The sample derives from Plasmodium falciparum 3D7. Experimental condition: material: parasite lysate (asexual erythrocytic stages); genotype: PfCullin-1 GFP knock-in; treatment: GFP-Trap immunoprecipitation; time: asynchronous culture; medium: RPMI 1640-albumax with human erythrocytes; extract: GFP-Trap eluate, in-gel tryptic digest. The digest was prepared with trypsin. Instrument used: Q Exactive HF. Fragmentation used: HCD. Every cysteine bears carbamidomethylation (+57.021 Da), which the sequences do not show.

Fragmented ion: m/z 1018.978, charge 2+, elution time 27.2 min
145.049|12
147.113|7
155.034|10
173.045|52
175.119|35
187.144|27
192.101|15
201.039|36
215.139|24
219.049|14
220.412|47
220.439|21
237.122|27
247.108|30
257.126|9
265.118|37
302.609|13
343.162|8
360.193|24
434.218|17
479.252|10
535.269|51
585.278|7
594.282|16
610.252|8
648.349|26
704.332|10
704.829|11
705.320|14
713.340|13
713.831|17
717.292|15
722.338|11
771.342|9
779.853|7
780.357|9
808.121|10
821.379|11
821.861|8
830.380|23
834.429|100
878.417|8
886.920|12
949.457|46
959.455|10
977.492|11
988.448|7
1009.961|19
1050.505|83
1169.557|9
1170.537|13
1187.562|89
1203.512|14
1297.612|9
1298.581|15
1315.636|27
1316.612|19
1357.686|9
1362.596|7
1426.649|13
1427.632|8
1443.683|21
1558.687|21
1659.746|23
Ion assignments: 175.119 [y1], 434.218 [y3], 535.269 [y4], 648.349 [y5], 834.429 [y6], 949.457 [y7], 1050.505 [y8], 1187.562 [y9], 1315.636 [y10], 1443.683 [y11], 1558.687 [y12], 779.853 [y12^2+], 1659.746 [y13], 830.380 [y13^2+], 886.920 [y14^2+], 265.118 [b2], 479.252 [b4], 594.282 [b5], 722.338 [b6], 1203.512 [b10], 1169.557 [y9-H2O], 1170.537 [y9-NH3], 585.278 [y9-H2O^2+], 1297.612 [y10-H2O], 1298.581 [y10-NH3], 1426.649 [y11-NH3], 713.340 [y11-H2O^2+], 713.831 [y11-NH3^2+], 771.342 [y12-NH3^2+], 821.379 [y13-H2O^2+], 821.861 [y13-NH3^2+], 878.417 [y14-NH3^2+], 247.108 [b2-H2O], 360.193 [b3-H2O], 704.332 [b6-H2O], 705.320 [b6-NH3], 237.122 [a2], 1009.961 [p-H2O^2+], 187.144 [int TI-CO], 215.139 [int TI], 257.126 [int QQ], 780.357 [y12^2+ M+1]
Match: YTITDQQHTDWITCVR
Est. probability: 99%
Alternative assignments: -
Theoretical neutral mass: 2035.9422 Da
Intensity explained: 74%
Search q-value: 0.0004
From protein: Receptor for activated c kinase (PF3D7_0826700, Q8IBA0)
Organism: Plasmodium falciparum